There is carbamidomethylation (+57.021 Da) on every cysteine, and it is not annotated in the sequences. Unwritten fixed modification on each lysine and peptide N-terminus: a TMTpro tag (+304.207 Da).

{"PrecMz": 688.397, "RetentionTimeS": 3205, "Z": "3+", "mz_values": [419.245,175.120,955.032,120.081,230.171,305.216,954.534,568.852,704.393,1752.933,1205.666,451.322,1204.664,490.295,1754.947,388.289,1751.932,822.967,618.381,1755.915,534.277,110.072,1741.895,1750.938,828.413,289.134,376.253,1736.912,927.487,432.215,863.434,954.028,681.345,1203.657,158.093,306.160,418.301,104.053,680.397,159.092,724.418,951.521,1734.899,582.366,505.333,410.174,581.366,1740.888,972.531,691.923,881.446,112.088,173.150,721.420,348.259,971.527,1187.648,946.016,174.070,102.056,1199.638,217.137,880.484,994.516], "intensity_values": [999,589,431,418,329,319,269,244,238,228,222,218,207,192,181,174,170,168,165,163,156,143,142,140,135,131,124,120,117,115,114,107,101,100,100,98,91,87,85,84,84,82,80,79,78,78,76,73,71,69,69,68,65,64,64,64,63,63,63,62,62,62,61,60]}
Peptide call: ANVDKVFFDLMR - very strong, 99%
Calculated mass: 2062.1531 Da | Intensity explained: 48% | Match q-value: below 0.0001 | Precursor neutral mass: 2062.169 Da
Ion assignments:
ion	m/z
y1	175.120
y2	306.160
y3	419.245
y4	534.277
y5	681.345
y6	828.413
y7	927.487
y8^2	680.397
b1	376.253
b2	490.295
b4	704.393
b5^2	568.852
b6^2	618.381
b7^2	691.923
b9^2	822.967
y1-NH3	158.093
y2-NH3	289.134
a1	348.259
internal-FFD	410.174
Imm-M	104.053
Imm-R-NH3	112.088
Imm-F	120.081
tag ion	305.216

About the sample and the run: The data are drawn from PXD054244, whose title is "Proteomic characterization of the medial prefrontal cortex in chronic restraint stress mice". Origin (species): Mus musculus. Recorded for this sample: material: medial prefrontal cortex. Digested with trypsin. The measurements were made on Orbitrap Fusion Lumos.